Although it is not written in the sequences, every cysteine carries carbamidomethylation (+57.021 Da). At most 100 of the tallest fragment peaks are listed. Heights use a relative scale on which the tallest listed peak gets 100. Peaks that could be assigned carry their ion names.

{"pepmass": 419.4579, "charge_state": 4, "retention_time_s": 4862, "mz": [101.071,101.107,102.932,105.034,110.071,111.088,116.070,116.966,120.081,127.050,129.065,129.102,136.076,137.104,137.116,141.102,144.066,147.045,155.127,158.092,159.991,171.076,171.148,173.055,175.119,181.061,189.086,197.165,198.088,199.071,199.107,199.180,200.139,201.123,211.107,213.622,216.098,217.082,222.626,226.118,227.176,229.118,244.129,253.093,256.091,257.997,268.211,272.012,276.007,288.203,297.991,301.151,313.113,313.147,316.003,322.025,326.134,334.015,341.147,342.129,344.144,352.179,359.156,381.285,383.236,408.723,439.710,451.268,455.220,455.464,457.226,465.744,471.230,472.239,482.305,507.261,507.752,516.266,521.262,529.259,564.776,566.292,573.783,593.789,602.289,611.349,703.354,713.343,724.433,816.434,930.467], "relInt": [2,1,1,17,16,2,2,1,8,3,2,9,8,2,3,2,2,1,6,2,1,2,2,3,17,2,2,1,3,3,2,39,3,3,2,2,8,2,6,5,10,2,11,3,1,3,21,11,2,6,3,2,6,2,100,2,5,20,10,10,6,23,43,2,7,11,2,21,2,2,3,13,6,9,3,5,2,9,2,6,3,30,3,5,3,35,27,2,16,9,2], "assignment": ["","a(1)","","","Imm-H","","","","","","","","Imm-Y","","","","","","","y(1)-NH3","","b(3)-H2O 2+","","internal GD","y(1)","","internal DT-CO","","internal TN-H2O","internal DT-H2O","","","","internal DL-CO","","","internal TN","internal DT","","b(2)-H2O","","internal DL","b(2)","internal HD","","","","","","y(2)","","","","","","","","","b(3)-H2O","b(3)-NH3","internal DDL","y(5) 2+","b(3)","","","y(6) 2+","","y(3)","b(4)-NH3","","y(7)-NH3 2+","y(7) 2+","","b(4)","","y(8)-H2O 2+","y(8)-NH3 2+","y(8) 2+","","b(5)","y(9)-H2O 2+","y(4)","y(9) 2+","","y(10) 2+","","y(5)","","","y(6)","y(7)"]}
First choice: KDDLGDTNLHDYLR
Estimated confidence: firm, 99%
Lower-ranked matches: nothing close
PTMs: none
Elemental formula: C71H111N21O26
Monoisotopic mass: 1673.8009 Da
Intensity explained: 47%
Cleavages seen: 12 of 13
Protein: GTPase IMAP family member 4 (GIMAP4, Q9NUV9)
Location: 156-169
Observed mass: 1673.802 Da

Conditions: Sample from Homo sapiens. Sample conditions: material: formalin-fixed paraffin-embedded tumor tissue; clinical group: diffuse large B-cell lymphoma; mixed: patient tumor and super-SILAC cell line standard; extract: tryptic peptides, strong anion exchange fractionation. Digestion protease: trypsin. Fragmentation | HCD.